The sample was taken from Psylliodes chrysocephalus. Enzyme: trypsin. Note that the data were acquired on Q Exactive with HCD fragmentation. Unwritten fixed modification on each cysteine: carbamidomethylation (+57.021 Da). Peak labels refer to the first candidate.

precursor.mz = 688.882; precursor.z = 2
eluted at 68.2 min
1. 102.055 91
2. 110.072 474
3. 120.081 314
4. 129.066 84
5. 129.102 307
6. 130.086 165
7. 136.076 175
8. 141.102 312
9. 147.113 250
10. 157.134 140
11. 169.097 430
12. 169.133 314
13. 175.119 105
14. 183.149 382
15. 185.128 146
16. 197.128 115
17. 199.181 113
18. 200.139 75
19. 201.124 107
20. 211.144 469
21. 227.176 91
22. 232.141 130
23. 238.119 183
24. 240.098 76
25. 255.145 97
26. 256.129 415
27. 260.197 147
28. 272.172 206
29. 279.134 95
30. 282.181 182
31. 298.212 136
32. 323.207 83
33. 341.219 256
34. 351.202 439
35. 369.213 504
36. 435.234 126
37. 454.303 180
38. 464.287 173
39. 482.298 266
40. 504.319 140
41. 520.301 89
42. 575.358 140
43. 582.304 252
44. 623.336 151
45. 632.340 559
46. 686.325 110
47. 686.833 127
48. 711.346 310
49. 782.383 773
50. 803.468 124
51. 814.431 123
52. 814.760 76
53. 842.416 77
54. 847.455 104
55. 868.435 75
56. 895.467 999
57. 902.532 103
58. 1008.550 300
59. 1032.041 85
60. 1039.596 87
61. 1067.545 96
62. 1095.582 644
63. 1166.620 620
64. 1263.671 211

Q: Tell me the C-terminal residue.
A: It is arginine (R).

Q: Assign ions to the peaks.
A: 102.055 -> imm(E) | 120.081 -> imm(F) | 136.076 -> imm(Y) | 141.102 -> int(PA-CO) | 157.134 -> int(LA-CO) | 169.097 -> int(PA) | 175.119 -> y1 | 183.149 -> a2 | 185.128 -> int(LA) | 199.181 -> int(IL-CO) | 201.124 -> int(SI) | 211.144 -> b2 | 227.176 -> int(IL) | 238.119 -> int(PAS-H2O) | 255.145 -> y2-NH3 | 256.129 -> int(PAS) | 272.172 -> y2 | 282.181 -> b3 | 298.212 -> int(ILA) | 341.219 -> a4 | 351.202 -> b4-H2O | 369.213 -> b4 | 435.234 -> y3 | 454.303 -> a5 | 464.287 -> b5-H2O | 482.298 -> b5 | 582.304 -> y4 | 623.336 -> y11-H2O++ | 632.340 -> y11++ | 711.346 -> y5 | 782.383 -> y6 | 895.467 -> y7 | 1008.550 -> y8 | 1095.582 -> y9 | 1166.620 -> y10 | 1263.671 -> y11

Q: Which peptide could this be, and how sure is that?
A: IPASILAEFYPR 0.99

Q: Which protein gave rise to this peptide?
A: Vacuolar proton pump subunit B (PSYICH_LOCUS592, A0A9P0CH32), residues 481 to 492.

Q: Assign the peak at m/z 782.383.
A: The peak at m/z 782.383 is assigned to y6, which represents the last 6 residues (AEFYPR), charge 1+.

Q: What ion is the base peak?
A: The ion y7 gives the peak at m/z 895.467; it corresponds to the last 7 residues (LAEFYPR), charge 1+.